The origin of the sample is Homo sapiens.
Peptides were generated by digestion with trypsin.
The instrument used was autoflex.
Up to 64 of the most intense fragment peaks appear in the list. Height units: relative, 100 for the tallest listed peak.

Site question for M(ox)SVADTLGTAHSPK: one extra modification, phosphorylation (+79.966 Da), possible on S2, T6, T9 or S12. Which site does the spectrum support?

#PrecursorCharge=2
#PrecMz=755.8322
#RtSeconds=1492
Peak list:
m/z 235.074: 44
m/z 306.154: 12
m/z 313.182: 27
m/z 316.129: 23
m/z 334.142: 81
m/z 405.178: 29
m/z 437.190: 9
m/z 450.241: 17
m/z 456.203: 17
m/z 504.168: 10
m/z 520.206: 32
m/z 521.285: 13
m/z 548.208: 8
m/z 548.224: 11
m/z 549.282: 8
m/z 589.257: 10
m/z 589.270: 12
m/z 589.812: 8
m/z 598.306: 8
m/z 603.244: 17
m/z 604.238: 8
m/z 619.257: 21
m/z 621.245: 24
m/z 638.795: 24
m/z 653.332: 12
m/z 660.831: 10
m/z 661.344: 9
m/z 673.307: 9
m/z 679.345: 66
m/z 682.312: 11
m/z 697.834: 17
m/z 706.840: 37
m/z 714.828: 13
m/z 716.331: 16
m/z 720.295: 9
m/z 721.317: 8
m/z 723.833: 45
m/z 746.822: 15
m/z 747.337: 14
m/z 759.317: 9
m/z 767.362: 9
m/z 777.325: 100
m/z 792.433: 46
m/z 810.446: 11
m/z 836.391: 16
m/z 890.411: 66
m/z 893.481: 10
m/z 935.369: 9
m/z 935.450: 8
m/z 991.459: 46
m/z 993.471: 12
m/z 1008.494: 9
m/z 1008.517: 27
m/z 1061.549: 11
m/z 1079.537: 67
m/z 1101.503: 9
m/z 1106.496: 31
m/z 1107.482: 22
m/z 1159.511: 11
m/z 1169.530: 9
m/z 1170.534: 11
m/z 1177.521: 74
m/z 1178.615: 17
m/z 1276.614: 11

Modified at S12: M(ox)SVADTLGTAHS(ph)PK. What is seen for y4 at 548.224 and y5 at 619.257 fits S12 and does not fit T9. What is seen for b6 at 621.245, y7 at 777.325 and y8 at 890.411 fits S12 and does not fit T6. Agreement with b3 at 334.142, y7 at 777.325 and y11 at 1177.521 is found for S12 but not for S2.

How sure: 0.99
Identified fragments:
b2	235.07
y3-H3PO4	313.18
b3-H2O	316.13
b3	334.14
b4	405.18
y8-NH3++	437.19
y4-H3PO4	450.24
b5	520.21
y5-H3PO4	521.29
y4	548.22
y11++	589.27
y12-H3PO4++	589.81
b6-H2O	603.24
y5	619.26
b6	621.25
y12++	638.80
y13-H2O++	673.31
y7-H3PO4	679.35
y13++	682.31
precursor-H3PO4++	706.84
b7-H2O	716.33
y6	720.30
precursor-CH4SO++	723.83
precursor-H2O++	746.82
y7-H2O	759.32
y7	777.33
y8-H3PO4	792.43
y8	890.41
y9-H3PO4	893.48
y9	991.46
y10-H3PO4	1008.52
y11-H3PO4	1079.54
y10	1106.50
y11-H2O	1159.51
b12-H3PO4	1169.53
b12-H3PO4 isotope	1170.53
y11	1177.52
y12-H3PO4	1178.62